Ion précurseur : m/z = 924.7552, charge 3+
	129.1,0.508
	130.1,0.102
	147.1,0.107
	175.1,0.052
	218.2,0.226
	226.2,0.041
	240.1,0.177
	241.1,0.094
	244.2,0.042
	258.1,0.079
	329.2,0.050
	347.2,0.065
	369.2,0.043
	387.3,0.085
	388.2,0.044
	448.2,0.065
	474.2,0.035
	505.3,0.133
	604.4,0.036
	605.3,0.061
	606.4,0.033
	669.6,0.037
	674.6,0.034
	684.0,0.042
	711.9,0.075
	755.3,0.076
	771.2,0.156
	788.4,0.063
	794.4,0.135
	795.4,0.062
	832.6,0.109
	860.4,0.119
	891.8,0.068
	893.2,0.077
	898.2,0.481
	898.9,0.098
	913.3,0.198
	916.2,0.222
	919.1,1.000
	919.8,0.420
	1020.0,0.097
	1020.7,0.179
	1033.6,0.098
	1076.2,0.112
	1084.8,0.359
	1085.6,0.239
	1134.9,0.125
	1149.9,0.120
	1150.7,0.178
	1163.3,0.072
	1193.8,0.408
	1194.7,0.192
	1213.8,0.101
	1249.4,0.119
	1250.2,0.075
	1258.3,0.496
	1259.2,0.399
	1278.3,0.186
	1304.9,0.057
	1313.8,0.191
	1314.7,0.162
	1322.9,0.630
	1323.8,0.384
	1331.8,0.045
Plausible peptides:
#1 KEESMEEDMGVRNGTATLSCVGTEAK (prob. 99%)
Mods: none
Molecular formula: C110H186N32O45S3
Monoisotopic mass: 2771.2412 Da
Error: +0.9 ppm
Bond coverage: 16 of 25
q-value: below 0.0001
Organism: Mus musculus
Observed mass: 2771.244 Da
Stretches of unproven order: E7-D8, G10-L18
Peaks accounted for: 919.1 = prec-H2O+++; 1322.9 = y25++; 129.1 = y1-H2O; 1258.3 = y24++; 898.2 = y18++; 1193.8 = y23++; 1084.8 = y21++; 218.2 = y2; 1313.8 = b25++ or y25-H2O++; 1278.3 = b24++; 240.1 = b2-H2O; 794.4 = y8; 505.3 = y5; 1134.9 = b21++; 1149.9 = y22++; 1076.2 = b20-H2O++ or y21-NH3++; 832.6 = y17++; 147.1 = y1; 1213.8 = b23++; 1033.6 = b19++; 1020.0 = y20++; 387.3 = b3; 258.1 = b2; 1163.3 = b22++; 347.2 = y3; 448.2 = y4; 795.4 = y8 13C; 605.3 = b5; 329.2 = y3-H2O; 369.2 = b3-H2O; 604.4 = y6; 474.2 = b4

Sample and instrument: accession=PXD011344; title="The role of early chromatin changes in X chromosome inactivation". The sample was sourced from Mus musculus. Conditions of this sample: strain: TX1072 female embryonic stem cell line or derived clone; material: embryonic stem cell nuclear extract; extract: anti-FLAG immunoprecipitation, on-bead digest. Enzymatic digestion was performed using trypsin. Instrument: Orbitrap Fusion; fragmentation: HCD. MS2 resolution: low (0.5 m/z tolerance).